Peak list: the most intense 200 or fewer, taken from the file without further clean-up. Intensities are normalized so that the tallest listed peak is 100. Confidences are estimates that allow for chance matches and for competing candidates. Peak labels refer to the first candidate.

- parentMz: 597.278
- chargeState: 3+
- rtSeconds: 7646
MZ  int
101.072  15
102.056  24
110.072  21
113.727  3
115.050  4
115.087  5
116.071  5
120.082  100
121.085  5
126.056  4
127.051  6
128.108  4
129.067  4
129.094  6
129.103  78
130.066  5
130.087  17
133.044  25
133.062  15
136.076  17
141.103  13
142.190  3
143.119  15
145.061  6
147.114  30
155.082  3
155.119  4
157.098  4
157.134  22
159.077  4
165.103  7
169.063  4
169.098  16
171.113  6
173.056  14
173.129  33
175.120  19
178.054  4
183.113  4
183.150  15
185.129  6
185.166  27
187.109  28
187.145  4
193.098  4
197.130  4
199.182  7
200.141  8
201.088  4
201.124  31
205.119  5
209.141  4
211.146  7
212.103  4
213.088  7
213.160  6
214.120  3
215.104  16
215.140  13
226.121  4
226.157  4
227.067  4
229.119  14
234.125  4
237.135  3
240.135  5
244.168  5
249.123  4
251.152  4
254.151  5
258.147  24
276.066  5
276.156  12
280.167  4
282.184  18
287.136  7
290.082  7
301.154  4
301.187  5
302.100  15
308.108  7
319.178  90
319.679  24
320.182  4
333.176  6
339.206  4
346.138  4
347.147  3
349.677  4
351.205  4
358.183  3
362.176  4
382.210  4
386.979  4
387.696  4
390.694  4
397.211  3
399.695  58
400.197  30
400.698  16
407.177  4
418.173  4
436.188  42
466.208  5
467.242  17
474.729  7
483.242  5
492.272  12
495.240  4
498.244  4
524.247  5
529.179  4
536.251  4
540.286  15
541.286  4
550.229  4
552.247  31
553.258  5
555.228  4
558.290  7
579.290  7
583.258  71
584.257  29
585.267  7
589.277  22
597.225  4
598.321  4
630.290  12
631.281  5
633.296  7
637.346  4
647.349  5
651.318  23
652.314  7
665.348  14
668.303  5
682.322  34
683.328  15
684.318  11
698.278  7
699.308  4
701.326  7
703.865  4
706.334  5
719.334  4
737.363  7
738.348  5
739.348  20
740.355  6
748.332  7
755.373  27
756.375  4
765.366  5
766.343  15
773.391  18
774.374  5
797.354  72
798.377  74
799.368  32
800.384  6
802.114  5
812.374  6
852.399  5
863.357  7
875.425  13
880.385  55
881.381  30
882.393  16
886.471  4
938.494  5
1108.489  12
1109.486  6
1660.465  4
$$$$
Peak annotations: y(1) +K = 147.114; y(2) +E = 276.156; y(3) +C[Carbamidomethyl] = 436.188; y(4) +F = 583.258; y(5) +V = 682.322; y(6) +D = 797.354; b(2) +N[Deamidated]G = 173.056; b(3) +E = 302.100; b(5) +IH = 552.247; b(6) +V = 651.318; b(7) +D = 766.343; b(8) +N = 880.385; b(10) +ID = 1108.489; y(1)-18 = 129.103; y(1)-17 = 130.087; y(2)-18 = 258.147; y(2)-17^2+ = 130.066; y(3)-18 = 418.173; y(13)-18^2+ = 800.384; b(6)-18 = 633.296; b(7)-18 = 748.332; b(8)-17 = 863.357; a(2) = 145.061; a(5) = 524.247; a(7) = 738.348; internal-DVF = 362.176; internal-VFC[Carbamidomethyl] = 407.177; internal-HVDN = 466.208; immonium E = 102.056; immonium H = 110.072; immonium F = 120.082; immonium C(cam) = 133.044; immonium F iso1 = 121.085; y(4) iso1 = 584.257; y(5) iso1 = 683.328; b(8) iso1 = 881.381; b(10) iso1 = 1109.486
Best candidate: N[Deamidated]GEIHVDNIDVFC[Carbamidomethyl]EK
How sure: near certain, 99%
PTMs: deamidation on N1 and carbamidomethylation on C13
Calculated mass: 1788.7989 Da
Intensity explained: 40%
Cleavages seen: 12 of 14
Neutral mass: 1788.812 Da
Order not shown by the fragments: N1-G2, I4-H5

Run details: Organism(s): Homo sapiens. Sample details: method: Q Exactive, LC-MS/MS. Protease for the digest: trypsin. The peptide ions were fragmented by HCD.